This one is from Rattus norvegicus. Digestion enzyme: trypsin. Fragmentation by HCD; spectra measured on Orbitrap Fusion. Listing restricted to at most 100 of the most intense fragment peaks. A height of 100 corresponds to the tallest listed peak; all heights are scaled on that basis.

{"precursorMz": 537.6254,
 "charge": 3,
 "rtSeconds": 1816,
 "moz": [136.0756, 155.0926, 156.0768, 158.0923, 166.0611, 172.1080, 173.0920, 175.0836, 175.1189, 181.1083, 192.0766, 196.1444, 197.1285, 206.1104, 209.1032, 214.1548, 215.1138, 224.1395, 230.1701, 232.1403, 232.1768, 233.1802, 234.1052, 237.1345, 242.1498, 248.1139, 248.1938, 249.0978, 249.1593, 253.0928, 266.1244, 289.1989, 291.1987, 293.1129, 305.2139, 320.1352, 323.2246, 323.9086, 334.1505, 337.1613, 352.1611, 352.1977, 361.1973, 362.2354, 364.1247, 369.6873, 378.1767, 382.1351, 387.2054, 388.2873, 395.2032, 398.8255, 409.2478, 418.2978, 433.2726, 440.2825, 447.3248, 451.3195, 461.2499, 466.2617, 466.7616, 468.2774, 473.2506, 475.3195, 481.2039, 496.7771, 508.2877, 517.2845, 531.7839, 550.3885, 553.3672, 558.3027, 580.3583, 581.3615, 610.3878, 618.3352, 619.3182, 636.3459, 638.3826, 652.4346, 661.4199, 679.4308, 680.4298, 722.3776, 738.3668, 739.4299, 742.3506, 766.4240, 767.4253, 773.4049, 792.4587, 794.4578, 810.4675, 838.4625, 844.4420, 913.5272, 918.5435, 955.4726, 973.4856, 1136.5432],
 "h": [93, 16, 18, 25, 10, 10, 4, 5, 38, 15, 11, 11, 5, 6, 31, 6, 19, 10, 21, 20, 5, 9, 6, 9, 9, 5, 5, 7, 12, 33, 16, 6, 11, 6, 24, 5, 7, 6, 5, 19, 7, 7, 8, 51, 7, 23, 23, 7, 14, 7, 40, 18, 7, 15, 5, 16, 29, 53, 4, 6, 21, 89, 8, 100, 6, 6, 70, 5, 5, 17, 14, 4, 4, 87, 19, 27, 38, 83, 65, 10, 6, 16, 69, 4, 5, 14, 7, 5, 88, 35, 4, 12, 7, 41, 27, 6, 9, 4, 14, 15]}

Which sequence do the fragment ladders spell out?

With m/z 537.6254 and charge 3+, the precursor has a neutral mass of 1609.854 Da.

Starting from water plus a proton (19.018), the y series reads from the C-terminus:
y1 175.1189: +156.1011 = R
y2 232.1403: +57.0214 = G
y3 395.2032: +163.0629 = Y
y4 508.2877: +113.0845 = L/I
y5 636.3459: +128.0582 = Q
y6 773.4049: +137.0590 = H
y7 844.4420: +71.0371 = A
y8 973.4856: +129.0436 = E
y9 1136.5432: +163.0576 = Y
Subtracting the last y ion from MH+: 474.32 = a mass that would fit A + V, or G + L/I, after taking off the terminal +304.21

b series, N-terminal end first, starting from the mass of a proton (1.007):
b1 362.2354: +361.2281 = G with the terminal +304.21
b2 475.3195: +113.0841 = L/I
b3 638.3826: +163.0631 = Y
b4 767.4253: +129.0427 = E
b5 838.4625: +71.0372 = A

The assignment is [TMTpro]-GLYEAHQLYGR, and calculation gives its mass as 1609.854 Da. The steps do not tell L from I, so the letters chosen there are not shown by the ladders.

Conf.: 0.99
Matched peaks:
175.1189: y_1
232.1403: y_2
395.2032: y_3
508.2877: y_4
636.3459: y_5
773.4049: y_6
387.2054: y_6++
844.4420: y_7
973.4856: y_8
1136.5432: y_9
362.2354: b_1
475.3195: b_2
638.3826: b_3
767.4253: b_4
838.4625: b_5
158.0923: y_1-NH3
215.1138: y_2-NH3
378.1767: y_3-NH3
619.3182: y_5-NH3
955.4726: y_8-H2O
447.3248: a_2
610.3878: a_3
739.4299: a_4
810.4675: a_5
181.1083: internal AH-CO
209.1032: internal AH
214.1548: internal QL-CO
242.1498: internal QL
266.1244: internal HQ
293.1129: internal YE
337.1613: internal AHQ
136.0756: immonium Y
305.2139: intact tag